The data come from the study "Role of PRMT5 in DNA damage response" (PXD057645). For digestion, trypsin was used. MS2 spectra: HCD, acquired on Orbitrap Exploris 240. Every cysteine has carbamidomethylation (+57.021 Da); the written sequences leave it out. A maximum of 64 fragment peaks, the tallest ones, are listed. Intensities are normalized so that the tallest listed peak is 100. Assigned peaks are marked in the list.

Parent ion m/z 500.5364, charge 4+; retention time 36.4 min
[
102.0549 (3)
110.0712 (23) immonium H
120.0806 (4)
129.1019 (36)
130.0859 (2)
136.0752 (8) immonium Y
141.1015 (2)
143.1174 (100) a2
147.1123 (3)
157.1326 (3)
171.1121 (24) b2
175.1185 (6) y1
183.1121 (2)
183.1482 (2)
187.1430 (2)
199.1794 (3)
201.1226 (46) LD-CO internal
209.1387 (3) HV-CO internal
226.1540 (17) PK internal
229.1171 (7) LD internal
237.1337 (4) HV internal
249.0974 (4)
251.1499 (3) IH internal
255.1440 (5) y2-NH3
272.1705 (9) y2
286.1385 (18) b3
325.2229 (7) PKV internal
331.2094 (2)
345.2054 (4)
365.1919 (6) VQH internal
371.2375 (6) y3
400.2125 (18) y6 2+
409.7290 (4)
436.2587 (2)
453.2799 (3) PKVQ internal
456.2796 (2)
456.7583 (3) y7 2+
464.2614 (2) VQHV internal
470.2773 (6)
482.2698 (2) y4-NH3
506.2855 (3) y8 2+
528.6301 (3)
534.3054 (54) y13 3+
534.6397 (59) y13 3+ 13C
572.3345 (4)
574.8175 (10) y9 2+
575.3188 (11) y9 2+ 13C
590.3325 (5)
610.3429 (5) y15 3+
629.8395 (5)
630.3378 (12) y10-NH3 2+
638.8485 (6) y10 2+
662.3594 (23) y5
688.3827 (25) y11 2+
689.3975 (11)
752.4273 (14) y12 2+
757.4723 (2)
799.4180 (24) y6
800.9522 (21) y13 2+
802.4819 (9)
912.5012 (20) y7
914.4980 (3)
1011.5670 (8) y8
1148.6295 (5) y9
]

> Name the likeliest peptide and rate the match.
1. GLDIPKVQHVIHYQVPR (0.99)

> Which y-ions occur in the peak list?
y1, y2, y3, y5, y6, y7, y8, y9, y10, y11, y12, y13 and y15.